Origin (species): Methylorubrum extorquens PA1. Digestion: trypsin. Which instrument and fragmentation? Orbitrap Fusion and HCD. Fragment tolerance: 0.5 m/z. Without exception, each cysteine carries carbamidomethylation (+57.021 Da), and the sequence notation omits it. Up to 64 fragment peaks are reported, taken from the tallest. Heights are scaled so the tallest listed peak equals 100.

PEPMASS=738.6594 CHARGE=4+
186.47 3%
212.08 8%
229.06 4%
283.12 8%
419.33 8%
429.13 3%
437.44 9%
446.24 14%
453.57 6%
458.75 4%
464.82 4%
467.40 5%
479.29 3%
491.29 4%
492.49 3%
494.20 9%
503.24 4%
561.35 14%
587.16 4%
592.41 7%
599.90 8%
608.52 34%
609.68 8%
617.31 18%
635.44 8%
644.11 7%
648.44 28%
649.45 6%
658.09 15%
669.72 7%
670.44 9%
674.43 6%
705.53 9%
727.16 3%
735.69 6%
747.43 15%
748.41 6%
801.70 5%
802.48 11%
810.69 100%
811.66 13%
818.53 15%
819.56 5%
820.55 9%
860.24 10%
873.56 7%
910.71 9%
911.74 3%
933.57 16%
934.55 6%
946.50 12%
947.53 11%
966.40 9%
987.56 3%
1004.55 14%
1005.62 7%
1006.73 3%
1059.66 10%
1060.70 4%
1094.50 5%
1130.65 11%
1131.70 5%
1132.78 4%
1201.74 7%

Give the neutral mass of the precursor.
It comes to 2950.608 Da, via (m/z − 1.00728) × 4.

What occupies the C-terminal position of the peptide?
R, that is, arginine.

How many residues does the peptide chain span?
28 residues in total.

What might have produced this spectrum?
#1 NNIHIIDLAQTVPALHAALQAVSDTVAR (confidence 99%)

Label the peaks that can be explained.
b2-NH3 at 212.08, b2 at 229.06, y4 at 446.24, b8 2+ at 467.40, b4 at 479.29, y5 at 561.35, b5 at 592.41, b11 2+ at 617.31, y6 at 648.44, y6 isotope at 649.45, b6 at 705.53, y7 at 747.43, y7 isotope at 748.41, b7-H2O at 802.48, y16 2+ at 810.69, y8 at 818.53, y8 isotope at 819.56, b7 at 820.55, y17 2+ at 860.24, y18 2+ at 910.71, b8 at 933.57, b8 isotope at 934.55, y9 at 946.50, b9-NH3 at 987.56, b9 at 1004.55, b9 isotope at 1005.62, y10 at 1059.66, y10 isotope at 1060.70, y11 at 1130.65, y11 isotope at 1131.70, y12 at 1201.74